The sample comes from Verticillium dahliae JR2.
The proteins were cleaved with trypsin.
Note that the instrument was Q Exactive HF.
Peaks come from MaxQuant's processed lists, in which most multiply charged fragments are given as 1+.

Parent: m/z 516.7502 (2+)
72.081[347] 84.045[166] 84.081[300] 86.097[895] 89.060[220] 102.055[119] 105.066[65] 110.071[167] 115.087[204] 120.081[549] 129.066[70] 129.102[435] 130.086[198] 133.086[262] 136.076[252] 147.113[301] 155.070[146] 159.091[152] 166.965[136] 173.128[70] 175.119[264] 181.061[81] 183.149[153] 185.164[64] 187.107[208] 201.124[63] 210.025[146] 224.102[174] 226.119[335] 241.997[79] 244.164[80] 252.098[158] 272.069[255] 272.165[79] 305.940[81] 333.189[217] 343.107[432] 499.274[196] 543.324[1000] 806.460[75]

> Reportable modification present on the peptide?
Yes. Reportable: cyclisation to pyroglutamate on the N-terminus and carbamidomethylation on C2.

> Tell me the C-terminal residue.
Arginine, i.e. R.

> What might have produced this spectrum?
[-17.0265]-QC[+57.0215]AFPLTGR
How sure: fairly confident, 95%

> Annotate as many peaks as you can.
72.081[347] [?] 84.045[166] [a1] 84.081[300] [?] 86.097[895] [imm(L/I)] 89.060[220] [?] 102.055[119] [?] 105.066[65] [?] 110.071[167] [?] 115.087[204] [?] 120.081[549] [imm(F)] 129.066[70] [?] 129.102[435] [?] 130.086[198] [?] 133.086[262] [?] 136.076[252] [?] 147.113[301] [?] 155.070[146] [?] 159.091[152] [?] 166.965[136] [?] 173.128[70] [?] 175.119[264] [y1] 181.061[81] [?] 183.149[153] [?] 185.164[64] [?] 187.107[208] [?] 201.124[63] [?] 210.025[146] [?] 224.102[174] [?] 226.119[335] [?] 241.997[79] [?] 244.164[80] [?] 252.098[158] [?] 272.069[255] [b2] 272.165[79] [y5²⁺] 305.940[81] [?] 333.189[217] [y3] 343.107[432] [b3] 499.274[196] [?] 543.324[1000] [y5] 806.460[75] [?]